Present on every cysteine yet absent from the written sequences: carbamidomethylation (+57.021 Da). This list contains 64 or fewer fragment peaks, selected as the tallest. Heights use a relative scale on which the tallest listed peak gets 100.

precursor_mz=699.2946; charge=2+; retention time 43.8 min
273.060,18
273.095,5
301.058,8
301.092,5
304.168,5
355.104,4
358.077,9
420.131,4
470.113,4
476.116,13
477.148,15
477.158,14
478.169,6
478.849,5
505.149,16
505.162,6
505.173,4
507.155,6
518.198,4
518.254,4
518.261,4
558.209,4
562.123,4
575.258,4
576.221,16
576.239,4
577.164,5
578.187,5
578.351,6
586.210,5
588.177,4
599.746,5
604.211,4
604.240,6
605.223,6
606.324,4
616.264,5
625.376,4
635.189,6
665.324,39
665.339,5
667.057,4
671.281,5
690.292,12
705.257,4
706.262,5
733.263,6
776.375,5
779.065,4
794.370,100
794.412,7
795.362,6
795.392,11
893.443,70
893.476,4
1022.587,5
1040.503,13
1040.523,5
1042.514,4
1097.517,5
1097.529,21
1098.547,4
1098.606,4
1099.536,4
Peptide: GY[Phospho]GFVEFDDLR (confidence 0.99)
Mods: phosphorylation on Y2
Molecular formula: C61H85N14O22P
Mass error: +3.3 ppm
Backbone bonds with an ion: 6 of 10
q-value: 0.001
Observed mass: 1396.575 Da
Specificity: one end was not made by the enzyme
Order taken from the database: G1-Y2, D8-R11
Assignments:
273.060,a2+
301.058,b2+
304.168,int(GFV)
358.077,b3+
505.149,b4+
518.254,y4+
576.221,a5+
586.210,b5-H2O+
604.211,b5+
665.324,y5+
690.292,precursor-H2O++
733.263,b6+
794.370,y6+
893.443,y7+
1040.503,y8+
1097.529,y9+

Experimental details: The sample under study is from Homo sapiens. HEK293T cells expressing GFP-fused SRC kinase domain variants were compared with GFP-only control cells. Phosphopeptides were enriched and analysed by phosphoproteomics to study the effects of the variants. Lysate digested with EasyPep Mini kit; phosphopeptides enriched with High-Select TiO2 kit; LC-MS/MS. Sample details: strain: HEK293T; material: cell lysate; extract: TiO2 phosphopeptide enrichment. Enzyme: trypsin.